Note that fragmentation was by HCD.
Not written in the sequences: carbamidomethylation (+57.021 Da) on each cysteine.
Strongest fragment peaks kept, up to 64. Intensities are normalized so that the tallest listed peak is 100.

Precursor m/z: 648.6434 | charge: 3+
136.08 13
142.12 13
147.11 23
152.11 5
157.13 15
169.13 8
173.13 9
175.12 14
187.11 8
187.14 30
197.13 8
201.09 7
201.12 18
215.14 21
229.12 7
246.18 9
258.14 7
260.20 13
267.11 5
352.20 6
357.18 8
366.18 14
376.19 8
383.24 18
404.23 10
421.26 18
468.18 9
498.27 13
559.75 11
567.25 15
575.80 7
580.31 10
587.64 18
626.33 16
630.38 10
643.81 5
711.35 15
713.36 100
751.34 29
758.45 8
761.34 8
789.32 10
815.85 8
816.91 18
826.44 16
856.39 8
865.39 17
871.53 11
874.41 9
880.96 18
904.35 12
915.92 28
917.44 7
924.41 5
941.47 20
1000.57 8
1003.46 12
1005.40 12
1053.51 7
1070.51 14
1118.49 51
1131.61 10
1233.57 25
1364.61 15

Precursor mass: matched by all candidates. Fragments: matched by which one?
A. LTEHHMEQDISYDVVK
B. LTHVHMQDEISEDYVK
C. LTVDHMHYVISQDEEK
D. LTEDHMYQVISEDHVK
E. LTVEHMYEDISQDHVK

Answer: E

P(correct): 99%
Annotated peaks: 713.36 (y6), 1118.49 (b9), 187.14 (a2), 751.34 (y12(2+)), 915.92 (y15(2+)), 1233.57 (y10), 147.11 (y1), 215.14 (b2), 941.47 (y8), 383.24 (y3), 201.12 (internal TV), 865.39 (y14(2+)), 826.44 (y7), 626.33 (y5), 1364.61 (y11), 711.35 (b6), 1070.51 (y9), 366.18 (internal VEH), 498.27 (y4), 136.08 (Y immonium), 1003.46 (b8), 559.75 (b9(2+)), 580.31 (b5), 468.18 (internal SQDH), 246.18 (y2), 173.13 (internal TV-CO), 874.41 (b7), 357.18 (y6(2+)), 197.13 (b2-H2O), 856.39 (b7-H2O), 815.85 (y13(2+)), 229.12 (internal VE), 267.11 (internal EH)